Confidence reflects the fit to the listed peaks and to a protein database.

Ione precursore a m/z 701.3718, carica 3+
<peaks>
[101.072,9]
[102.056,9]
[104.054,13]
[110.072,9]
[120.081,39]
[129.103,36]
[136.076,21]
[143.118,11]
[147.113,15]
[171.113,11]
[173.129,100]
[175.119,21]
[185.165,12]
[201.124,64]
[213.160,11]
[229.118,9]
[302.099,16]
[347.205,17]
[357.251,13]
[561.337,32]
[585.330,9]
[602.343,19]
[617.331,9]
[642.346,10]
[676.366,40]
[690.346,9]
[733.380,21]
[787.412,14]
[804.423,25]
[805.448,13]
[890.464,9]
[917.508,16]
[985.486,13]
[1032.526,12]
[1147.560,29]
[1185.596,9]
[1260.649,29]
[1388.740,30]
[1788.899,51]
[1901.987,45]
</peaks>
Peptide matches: {"SLLGEDVKLDDIQDTITAR": "high, 99%"}
PTMs: none
Calculated mass: 2101.0903 Da
Precursor mass error: +1.6 ppm
Share of listed intensity explained: 66%
Bonds covered: 12 of 18
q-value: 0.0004
Residues the ladder does not order: S1-L2, G4-V7, T15-I16, T17-A18
Identified fragments: y_1+ 175.119, y_3+ 347.205, y_5+ 561.337, y_6+ 676.366, y_7+ 804.423, y_8+ 917.508, y_9+ 1032.526, y_10+ 1147.560, y_11+ 1260.649, y_12+ 1388.740, y_16+ 1788.899, y_17+ 1901.987, b_2+ 201.124, b_11+ 1185.596, a_2+ 173.129, int LG-CO 143.118, int LG 171.113, int LD 229.118, int GED 302.099, imm Q 101.072, imm E 102.056

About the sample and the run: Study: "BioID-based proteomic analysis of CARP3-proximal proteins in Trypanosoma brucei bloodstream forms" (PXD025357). organism=Trypanosoma brucei. Sample details: material: cells; time: bloodstream form. Digestion enzyme: trypsin. Note that the instrument was Q Exactive. Multiply charged fragments may be listed at their singly charged m/z, since the data were charge-deconvoluted.